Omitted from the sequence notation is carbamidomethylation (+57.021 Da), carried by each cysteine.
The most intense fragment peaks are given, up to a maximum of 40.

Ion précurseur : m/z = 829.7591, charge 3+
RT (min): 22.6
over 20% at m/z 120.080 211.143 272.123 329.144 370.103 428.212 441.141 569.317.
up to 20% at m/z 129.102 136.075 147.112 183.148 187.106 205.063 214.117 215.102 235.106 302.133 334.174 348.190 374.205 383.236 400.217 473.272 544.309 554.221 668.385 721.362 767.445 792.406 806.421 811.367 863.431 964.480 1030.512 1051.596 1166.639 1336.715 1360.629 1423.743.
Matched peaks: imm F = 120.08 | y1-18 = 129.10 | y1 = 147.11 | a2 = 187.11 | VGG internal = 214.12 | b2 = 215.10 | FS internal = 235.11 | b3 = 272.12 | VSD internal = 302.13 | b4 = 329.14 | y3 = 383.24 | a5 = 400.22 | b5 = 428.21 | y4 = 569.32 | y5 = 668.39 | y6 = 767.45 | y15(2+) = 806.42 | y19(2+) = 1030.51 | y9 = 1051.60 | y10 = 1166.64 | y12 = 1336.72 | y13 = 1423.74
Plausible peptides: {"[+27.9949]-SVGGVVSDFSTSGLDGNIVVWHVK": "85%"}
Modifications: formylation on the N-terminus
Elemental formula: C111H171N29O36
Precursor error: +4.5 ppm
Bonds covered: 14 of 23
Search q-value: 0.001
Protein match: Actin-related protein 2/3 complex subunit 1 (arcA, O96622)
Taxon: Dictyostelium discoideum
Measured neutral mass: 2486.255 Da

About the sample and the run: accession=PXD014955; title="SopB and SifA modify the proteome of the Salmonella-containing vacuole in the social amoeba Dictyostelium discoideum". Organisms in this study: Dictyostelium discoideum and Salmonella enterica subsp. enterica serovar Typhimurium str. 14028S. Sample details: fraction: gel slice 6. Proteolysis: trypsin. These are HCD spectra acquired on Q Exactive.